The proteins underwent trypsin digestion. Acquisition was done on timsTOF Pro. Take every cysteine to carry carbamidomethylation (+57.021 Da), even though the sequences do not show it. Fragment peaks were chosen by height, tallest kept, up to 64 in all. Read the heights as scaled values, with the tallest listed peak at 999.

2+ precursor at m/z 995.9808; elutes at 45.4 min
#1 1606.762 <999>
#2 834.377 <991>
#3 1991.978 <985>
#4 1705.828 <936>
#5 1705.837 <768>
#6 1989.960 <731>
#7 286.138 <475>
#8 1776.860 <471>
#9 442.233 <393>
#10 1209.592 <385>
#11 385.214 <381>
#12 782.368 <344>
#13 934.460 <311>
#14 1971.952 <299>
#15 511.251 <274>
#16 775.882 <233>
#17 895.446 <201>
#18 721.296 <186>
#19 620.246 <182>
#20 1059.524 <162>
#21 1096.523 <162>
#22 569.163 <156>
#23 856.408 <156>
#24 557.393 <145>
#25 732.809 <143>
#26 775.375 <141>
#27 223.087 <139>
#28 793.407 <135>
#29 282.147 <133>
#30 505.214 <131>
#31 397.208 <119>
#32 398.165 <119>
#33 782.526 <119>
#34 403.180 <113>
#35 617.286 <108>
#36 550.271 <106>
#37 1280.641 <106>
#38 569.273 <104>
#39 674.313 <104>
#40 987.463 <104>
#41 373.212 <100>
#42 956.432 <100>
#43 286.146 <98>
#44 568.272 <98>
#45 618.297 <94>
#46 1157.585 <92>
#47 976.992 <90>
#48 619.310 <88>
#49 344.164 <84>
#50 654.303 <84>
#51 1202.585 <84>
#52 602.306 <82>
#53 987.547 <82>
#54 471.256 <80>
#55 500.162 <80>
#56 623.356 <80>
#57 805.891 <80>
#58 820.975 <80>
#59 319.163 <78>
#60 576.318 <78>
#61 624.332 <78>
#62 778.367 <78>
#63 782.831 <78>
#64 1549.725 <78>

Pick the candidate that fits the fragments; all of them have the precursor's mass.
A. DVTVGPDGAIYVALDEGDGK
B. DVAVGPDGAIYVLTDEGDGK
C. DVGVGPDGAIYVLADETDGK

B. Compare the matched b and y ions: 3 for A, 19 for B and 3 for C.

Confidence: high
Peak labels: {"y3": 319.163, "y6": 620.246, "y7": 721.296, "y8": 834.377, "y10": 1096.523, "y11": 1209.592, "y12": 1280.641, "y15": 1549.725, "y15++": 775.375, "y16": 1606.762, "y17": 1705.828, "y18": 1776.860, "b3": 286.138, "b4": 385.214, "b5": 442.233, "b7": 654.303, "b9": 782.368, "b10": 895.446, "b12": 1157.585, "precursor-NH3++": 987.463, "y15++ 13C": 775.882}